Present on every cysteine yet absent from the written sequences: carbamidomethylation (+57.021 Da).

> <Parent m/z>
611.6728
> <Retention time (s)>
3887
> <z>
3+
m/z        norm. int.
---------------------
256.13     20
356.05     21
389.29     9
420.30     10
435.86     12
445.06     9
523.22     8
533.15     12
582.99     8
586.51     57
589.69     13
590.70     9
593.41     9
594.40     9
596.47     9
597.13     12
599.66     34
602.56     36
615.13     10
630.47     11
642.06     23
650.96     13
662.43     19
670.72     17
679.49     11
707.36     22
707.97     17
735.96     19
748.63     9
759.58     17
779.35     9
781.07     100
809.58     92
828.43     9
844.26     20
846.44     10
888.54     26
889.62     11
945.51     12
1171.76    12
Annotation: -
First choice: no confident match

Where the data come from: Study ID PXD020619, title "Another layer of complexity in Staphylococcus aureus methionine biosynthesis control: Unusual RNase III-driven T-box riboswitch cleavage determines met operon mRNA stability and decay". Taxon: Staphylococcus aureus subsp. aureus str. Newman. The protease here was trypsin. Fragmentation = CID. Fragment m/z values are accurate only to about 0.5.